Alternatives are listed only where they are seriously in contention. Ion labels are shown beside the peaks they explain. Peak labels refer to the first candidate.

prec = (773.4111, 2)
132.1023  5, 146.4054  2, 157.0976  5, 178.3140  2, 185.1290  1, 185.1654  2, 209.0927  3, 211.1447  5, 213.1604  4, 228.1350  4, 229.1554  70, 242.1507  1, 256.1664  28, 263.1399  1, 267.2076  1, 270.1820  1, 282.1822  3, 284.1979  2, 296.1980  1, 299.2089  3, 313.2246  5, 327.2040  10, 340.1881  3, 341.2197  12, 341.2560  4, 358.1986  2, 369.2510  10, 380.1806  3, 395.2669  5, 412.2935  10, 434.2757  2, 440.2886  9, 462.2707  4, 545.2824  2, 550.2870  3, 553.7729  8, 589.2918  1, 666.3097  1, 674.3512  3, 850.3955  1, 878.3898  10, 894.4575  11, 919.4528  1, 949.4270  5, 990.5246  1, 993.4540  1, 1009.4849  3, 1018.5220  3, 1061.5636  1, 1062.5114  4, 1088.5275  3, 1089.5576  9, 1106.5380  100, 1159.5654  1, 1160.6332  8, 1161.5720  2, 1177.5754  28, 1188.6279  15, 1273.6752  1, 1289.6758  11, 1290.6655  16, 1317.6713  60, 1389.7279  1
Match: unassigned
Measured neutral mass: 1544.808 Da

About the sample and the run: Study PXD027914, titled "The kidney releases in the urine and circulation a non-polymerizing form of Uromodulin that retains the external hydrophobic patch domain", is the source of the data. The sample derives from Homo sapiens. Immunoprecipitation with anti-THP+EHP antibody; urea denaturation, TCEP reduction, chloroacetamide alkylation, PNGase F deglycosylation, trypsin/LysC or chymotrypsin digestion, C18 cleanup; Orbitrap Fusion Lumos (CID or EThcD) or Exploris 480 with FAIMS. Sample conditions: method: Orbitrap Fusion Lumos, chymotrypsin digest, EThcD. The protease used was chymotrypsin. Fragmentation = HCD.